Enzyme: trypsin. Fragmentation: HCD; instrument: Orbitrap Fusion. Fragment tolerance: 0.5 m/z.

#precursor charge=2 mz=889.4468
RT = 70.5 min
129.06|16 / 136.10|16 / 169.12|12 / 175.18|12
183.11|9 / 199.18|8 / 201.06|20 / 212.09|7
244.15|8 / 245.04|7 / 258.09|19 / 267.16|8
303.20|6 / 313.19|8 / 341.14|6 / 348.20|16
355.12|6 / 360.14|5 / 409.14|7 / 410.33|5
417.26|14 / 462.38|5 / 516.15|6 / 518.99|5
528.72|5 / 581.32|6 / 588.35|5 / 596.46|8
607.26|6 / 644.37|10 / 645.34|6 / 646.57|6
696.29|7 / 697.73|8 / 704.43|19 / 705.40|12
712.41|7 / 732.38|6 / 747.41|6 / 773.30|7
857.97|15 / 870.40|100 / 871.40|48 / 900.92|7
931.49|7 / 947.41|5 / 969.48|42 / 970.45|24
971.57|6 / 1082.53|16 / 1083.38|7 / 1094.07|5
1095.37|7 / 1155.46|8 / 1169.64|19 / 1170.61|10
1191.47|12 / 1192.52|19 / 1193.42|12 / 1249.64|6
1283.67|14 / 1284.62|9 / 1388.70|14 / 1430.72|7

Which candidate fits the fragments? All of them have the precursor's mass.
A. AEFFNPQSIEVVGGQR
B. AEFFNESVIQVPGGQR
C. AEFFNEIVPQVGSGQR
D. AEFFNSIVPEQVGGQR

D
Ion types: b and y; matched: 11 for A, 9 for B, 8 for C and 16 for D.

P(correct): 0.99
Fragment matches: 175.18 -> y1; 183.11 -> b2-18; 201.06 -> b2; 303.20 -> y2; 348.20 -> b3; 360.14 -> y3; 417.26 -> y4; 516.15 -> y5; 581.32 -> a5; 644.37 -> y6; 696.29 -> b6; 773.30 -> y7; 870.40 -> y8; 871.40 -> y8 13C; 969.48 -> y9; 970.45 -> y9 13C; 1082.53 -> y10; 1083.38 -> y10 13C; 1169.64 -> y11; 1170.61 -> y11 13C; 1283.67 -> y12; 1284.62 -> y12 13C; 1430.72 -> y13